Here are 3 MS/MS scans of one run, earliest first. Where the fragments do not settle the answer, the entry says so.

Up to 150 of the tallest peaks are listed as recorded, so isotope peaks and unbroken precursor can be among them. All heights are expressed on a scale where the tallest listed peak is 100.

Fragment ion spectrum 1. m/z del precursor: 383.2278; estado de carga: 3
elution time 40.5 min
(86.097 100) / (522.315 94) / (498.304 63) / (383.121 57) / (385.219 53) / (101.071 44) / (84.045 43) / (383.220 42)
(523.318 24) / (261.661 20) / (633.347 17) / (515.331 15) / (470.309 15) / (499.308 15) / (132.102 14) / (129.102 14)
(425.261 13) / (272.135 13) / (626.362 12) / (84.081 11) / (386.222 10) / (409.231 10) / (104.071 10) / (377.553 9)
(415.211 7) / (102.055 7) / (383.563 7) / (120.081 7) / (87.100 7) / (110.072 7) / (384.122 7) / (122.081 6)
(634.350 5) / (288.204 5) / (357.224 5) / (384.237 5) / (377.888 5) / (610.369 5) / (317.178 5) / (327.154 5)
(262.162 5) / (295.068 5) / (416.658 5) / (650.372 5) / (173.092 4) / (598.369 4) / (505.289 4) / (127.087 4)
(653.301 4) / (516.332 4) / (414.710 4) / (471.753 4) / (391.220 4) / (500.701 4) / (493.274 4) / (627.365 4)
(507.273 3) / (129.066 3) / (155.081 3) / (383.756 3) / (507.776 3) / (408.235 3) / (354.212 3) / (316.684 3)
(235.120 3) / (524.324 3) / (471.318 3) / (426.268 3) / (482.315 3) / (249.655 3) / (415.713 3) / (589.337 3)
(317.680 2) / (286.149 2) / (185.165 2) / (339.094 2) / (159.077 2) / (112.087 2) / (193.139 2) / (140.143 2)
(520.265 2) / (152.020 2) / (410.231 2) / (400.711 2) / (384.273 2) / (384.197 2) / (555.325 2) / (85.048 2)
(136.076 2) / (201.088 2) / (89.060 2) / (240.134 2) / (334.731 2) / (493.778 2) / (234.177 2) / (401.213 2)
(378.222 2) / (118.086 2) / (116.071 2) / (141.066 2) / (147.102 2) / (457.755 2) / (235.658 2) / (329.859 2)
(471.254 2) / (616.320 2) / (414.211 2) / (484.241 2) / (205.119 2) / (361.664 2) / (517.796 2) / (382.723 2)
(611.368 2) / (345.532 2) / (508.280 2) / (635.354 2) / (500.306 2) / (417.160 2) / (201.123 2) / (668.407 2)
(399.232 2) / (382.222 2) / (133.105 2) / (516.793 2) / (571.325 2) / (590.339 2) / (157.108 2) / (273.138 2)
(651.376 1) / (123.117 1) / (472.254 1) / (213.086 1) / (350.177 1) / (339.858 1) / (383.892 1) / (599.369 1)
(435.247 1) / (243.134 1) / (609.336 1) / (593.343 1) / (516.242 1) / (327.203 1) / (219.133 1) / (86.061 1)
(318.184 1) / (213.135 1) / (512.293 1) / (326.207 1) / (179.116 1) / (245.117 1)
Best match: RDLLQPHRL, near certain, 99%
Formula: C50H86N18O13; Precursor error: -0.5 ppm; Protein's organism: Homo sapiens
Fragment annotation: y1+ at 132.102, y2+ at 288.204, y3+ at 425.261, y3++ at 213.135, y4+ at 522.315, y4++ at 261.661, y5+ at 650.372, b2+ at 272.135, b3+ at 385.219, b4+ at 498.304, b4++ at 249.655, b5+ at 626.362, y3-NH3+ at 408.235, y4-NH3+ at 505.289, y5-NH3+ at 633.347, y5-NH3++ at 317.178, b5-NH3+ at 609.336, a3+ at 357.224, a4+ at 470.309, a5+ at 598.369, prec-NH3+++ at 377.553, int(PH) at 235.120, int(PHR) at 391.220, immonium Q-NH3 at 84.045, immonium L/I at 86.097, immonium Q at 101.071, immonium H at 110.072, immonium R-NH3 at 112.087, immonium Q-NH3 isotope at 85.048, immonium L/I isotope at 87.100, y1+ isotope at 133.105, y4++ isotope at 262.162, b2+ isotope at 273.138, y5-NH3++ isotope at 317.680, y5-NH3++ 2nd isotope at 318.184, prec-NH3+++ isotope at 377.888, prec-NH3+++ 2nd isotope at 378.222, b3+ isotope at 386.222, y3+ isotope at 426.268, b4+ isotope at 499.308, y4+ isotope at 523.318, y4+ 2nd isotope at 524.324, a5+ isotope at 599.369, b5+ isotope at 627.365, y5-NH3+ isotope at 634.350, y5-NH3+ 2nd isotope at 635.354, y5+ isotope at 651.376

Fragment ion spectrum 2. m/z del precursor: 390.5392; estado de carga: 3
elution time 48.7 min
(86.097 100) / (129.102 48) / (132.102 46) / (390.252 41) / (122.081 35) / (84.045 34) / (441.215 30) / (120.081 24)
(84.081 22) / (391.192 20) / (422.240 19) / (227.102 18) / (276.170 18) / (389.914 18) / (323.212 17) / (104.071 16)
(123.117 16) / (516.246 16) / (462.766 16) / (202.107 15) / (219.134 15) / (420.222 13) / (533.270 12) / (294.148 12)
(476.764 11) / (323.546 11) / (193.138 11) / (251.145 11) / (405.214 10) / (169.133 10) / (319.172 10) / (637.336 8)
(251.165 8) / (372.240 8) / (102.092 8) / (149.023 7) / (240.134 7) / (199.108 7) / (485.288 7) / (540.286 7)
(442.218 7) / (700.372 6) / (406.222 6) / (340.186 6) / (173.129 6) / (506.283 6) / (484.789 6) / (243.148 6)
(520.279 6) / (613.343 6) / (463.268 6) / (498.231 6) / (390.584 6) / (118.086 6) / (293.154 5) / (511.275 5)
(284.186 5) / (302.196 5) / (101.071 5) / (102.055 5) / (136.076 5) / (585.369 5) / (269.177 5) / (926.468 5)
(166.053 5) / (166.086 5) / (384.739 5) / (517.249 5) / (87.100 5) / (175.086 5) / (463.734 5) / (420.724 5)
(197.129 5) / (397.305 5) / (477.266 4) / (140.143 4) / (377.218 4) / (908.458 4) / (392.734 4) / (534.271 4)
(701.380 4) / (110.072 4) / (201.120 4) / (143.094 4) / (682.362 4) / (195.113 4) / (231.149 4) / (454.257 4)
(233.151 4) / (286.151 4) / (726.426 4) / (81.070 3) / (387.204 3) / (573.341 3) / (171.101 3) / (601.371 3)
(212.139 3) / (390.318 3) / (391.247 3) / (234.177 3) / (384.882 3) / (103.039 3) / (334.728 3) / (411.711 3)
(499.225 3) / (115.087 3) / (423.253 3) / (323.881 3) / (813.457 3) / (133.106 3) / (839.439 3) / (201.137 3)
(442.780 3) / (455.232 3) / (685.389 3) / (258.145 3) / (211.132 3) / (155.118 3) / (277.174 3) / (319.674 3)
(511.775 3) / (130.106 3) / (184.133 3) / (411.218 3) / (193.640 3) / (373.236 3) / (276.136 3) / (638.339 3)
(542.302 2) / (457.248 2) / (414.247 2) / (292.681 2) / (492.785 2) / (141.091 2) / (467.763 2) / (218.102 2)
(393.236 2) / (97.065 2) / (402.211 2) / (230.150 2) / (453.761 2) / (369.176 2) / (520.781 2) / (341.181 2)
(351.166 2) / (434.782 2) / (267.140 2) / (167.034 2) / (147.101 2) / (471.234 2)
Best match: KEFQPVFKM[Oxidation], near certain, 99%
Formula: C55H84N12O14S; Precursor error: +0.6 ppm; Protein's organism: Homo sapiens
Fragment annotation: y1+ at 166.053, y2+ at 294.148, y3+ at 441.215, y4+ at 540.286, y5+ at 637.336, y5++ at 319.172, b2+ at 258.145, b3+ at 405.214, b4+ at 533.270, b4++ at 267.140, y2-H2O+ at 276.136, y5-CH4SO+ at 573.341, b2-H2O+ at 240.134, b3-H2O+ at 387.204, b4-NH3+ at 516.246, a2+ at 230.150, a3+ at 377.218, immonium E-H2O at 84.045, immonium K-NH3 at 84.081, immonium Q at 101.071, immonium E at 102.055, immonium F at 120.081, y5++ isotope at 319.674, y3+ isotope at 442.218, b4-NH3+ isotope at 517.249, b4+ isotope at 534.271, y5+ isotope at 638.339

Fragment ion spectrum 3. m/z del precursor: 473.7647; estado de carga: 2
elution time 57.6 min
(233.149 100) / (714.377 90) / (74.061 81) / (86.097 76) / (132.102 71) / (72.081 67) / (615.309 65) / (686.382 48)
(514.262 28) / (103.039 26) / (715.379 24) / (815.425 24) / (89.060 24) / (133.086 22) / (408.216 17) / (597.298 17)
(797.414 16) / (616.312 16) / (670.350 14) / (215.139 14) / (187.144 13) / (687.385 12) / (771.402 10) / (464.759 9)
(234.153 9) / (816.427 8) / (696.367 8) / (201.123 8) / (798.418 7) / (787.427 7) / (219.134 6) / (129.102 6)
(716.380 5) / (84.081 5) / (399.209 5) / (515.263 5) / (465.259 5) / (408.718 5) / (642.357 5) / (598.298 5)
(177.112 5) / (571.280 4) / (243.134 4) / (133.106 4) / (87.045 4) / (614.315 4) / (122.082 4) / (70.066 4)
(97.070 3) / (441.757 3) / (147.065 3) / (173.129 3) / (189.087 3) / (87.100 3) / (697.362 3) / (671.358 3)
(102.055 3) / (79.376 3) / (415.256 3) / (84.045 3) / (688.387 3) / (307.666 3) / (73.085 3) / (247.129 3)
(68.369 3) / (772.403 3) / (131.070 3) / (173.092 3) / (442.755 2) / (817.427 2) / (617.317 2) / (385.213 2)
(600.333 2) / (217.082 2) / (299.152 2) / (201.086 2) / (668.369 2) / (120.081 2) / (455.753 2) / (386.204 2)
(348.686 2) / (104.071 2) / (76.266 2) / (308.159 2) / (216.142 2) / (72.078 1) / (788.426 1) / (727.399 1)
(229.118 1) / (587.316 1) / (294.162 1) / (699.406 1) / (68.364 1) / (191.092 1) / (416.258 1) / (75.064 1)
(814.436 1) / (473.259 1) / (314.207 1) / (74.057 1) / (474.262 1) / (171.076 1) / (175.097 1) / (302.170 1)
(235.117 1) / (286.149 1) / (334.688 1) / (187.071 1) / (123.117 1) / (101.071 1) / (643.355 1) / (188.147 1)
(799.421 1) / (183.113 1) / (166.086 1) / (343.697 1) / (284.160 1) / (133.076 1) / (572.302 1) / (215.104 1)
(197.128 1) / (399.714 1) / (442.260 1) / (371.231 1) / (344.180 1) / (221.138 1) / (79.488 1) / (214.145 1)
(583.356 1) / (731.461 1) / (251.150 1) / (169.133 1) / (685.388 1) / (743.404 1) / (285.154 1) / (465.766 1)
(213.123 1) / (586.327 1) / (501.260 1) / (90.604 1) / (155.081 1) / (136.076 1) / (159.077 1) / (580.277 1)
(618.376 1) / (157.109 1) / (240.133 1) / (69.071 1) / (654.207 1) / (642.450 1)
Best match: DRLETVTL, toss-up, 55%; else RELDTVTL, long shot, 35%
More than one sequence is compatible with the scan.
Fragment annotation (best match): y1+ at 132.102, y2+ at 233.149, b4+ at 514.262, b5+ at 615.309, b5++ at 308.159, b6+ at 714.377, b7+ at 815.425, b7++ at 408.216, y2-H2O+ at 215.139, y3-H2O+ at 314.207, y4-H2O+ at 415.256, b5-H2O+ at 597.298, b5-H2O++ at 299.152, b6-H2O+ at 696.367, b6-H2O++ at 348.686, b7-H2O+ at 797.414, b7-H2O++ at 399.209, a5+ at 587.316, a6+ at 686.382, a7+ at 787.427, prec-H2O++ at 464.759, int(TV-CO) at 173.129, int(TV-H2O) at 183.113, int(TV) at 201.123, int(LE) at 243.134, int(TVT-H2O) at 284.160, int(TVT) at 302.170, int(LET) at 344.180, immonium V at 72.081, immonium T at 74.061, immonium E-H2O at 84.045, immonium L/I at 86.097, immonium E at 102.055, immonium V isotope at 73.085, immonium T isotope at 75.064, immonium L/I isotope at 87.100, y1+ isotope at 133.106, y2-H2O+ isotope at 216.142, y2+ isotope at 234.153, b7-H2O++ isotope at 399.714, b7++ isotope at 408.718, y4-H2O+ isotope at 416.258, prec-H2O++ isotope at 465.259, b4+ isotope at 515.263, b5-H2O+ isotope at 598.298, b5+ isotope at 616.312, b5+ 2nd isotope at 617.317, a6+ isotope at 687.385, a6+ 2nd isotope at 688.387, b6+ isotope at 715.379, b6+ 2nd isotope at 716.380, a7+ isotope at 788.426, b7-H2O+ isotope at 798.418, b7-H2O+ 2nd isotope at 799.421, b7+ isotope at 816.427, b7+ 2nd isotope at 817.427

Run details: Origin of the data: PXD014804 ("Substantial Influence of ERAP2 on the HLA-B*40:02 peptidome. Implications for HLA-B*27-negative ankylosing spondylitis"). Species: Homo sapiens. The sample: strain: HMy2.C1R transfected with HLA-B*40:02; material: B lymphoblastoid cells; extract: HLA class I-bound peptides (W6/32 immunoaffinity, acid elution). Note that the peptides were measured with no protease digestion. Fragment spectra were generated by HCD and measured on Q Exactive.